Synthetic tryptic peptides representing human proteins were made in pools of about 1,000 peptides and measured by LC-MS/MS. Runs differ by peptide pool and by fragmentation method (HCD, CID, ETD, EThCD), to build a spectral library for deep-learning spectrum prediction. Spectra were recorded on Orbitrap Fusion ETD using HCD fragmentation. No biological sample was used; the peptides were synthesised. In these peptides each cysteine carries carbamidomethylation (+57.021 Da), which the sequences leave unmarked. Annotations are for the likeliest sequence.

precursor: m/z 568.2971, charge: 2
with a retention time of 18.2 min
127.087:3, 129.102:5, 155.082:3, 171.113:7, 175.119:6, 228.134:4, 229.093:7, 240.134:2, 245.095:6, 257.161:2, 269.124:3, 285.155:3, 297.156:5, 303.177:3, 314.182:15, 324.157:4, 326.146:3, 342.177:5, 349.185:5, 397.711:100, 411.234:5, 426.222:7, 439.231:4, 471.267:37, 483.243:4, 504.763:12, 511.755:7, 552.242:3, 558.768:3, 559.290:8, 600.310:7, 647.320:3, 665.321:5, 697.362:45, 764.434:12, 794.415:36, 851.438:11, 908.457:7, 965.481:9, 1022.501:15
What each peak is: 175.119 y1; 303.177 y3; 471.267 y5; 600.310 y6; 697.362 y7; 349.185 y7^2; 794.415 y8; 397.711 y8^2; 851.438 y9; 426.222 y9^2; 908.457 y10; 965.481 y11; 483.243 y11^2; 1022.501 y12; 511.755 y12^2; 171.113 b2; 228.134 b3; 285.155 b4; 342.177 b5; 439.231 b6; 665.321 b8; 647.320 b8-H2O; 257.161 a4; 314.182 a5; 411.234 a6; 559.290 p-H2O^2; 127.087 internal GP-CO; 155.082 internal GP; 229.093 internal GGGG; 269.124 internal GGGP; 297.156 internal PAGA; 324.157 internal PPE
Proposed peptide: LGGGGPPEPAGAR
ID confidence: 0.99
Modifications: none; Monoisotopic mass: 1134.5782 Da; Precursor error: +1.3 ppm; Explained intensity: 89%; Cleavages seen: 10 of 12; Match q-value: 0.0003; Termini: one end was not made by the enzyme; Order taken from the database: P9-A10, G11-A12